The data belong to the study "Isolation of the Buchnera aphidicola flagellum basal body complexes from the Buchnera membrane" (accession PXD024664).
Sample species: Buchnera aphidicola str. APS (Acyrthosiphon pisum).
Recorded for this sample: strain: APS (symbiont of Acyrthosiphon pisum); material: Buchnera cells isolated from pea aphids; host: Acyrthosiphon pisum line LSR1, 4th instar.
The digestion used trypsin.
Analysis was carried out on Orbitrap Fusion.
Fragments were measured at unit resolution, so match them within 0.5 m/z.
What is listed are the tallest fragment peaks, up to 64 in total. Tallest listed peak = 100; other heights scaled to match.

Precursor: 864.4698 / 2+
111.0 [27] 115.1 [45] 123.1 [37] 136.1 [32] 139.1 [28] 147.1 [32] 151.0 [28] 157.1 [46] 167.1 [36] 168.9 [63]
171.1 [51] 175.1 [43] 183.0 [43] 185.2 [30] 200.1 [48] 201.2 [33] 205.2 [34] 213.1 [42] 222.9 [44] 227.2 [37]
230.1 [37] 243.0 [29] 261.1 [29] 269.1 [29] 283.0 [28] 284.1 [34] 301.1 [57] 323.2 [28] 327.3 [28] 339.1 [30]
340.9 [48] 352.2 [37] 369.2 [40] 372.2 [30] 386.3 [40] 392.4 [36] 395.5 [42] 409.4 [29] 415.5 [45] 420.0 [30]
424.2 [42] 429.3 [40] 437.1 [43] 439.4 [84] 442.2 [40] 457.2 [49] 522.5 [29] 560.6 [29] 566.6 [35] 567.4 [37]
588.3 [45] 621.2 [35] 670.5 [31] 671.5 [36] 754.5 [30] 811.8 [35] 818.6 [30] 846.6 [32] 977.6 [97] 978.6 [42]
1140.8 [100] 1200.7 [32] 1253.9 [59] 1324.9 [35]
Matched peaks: y(8) 977.6; y(9) 1140.8; y(10) 1253.9; y(11) 1324.9; b(4)-H2O 386.3; a(2) 147.1; b(2)-H2O or y(1)-H2O 157.1; y(1) or b(2) 175.1; y(5) or b(6) 588.3; imm. Y 136.1; y(8) iso1 978.6
Ranking: {"SSQTAIYYIINSLVR": "fairly confident, 90%"}
Mods: none; Molecular formula: C78H126N20O24; Precursor mass error: -0.2 ppm; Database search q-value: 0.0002; From protein: Isoleucine--tRNA ligase (ileS, P57249); Location: 749-763; Observed mass: 1726.925 Da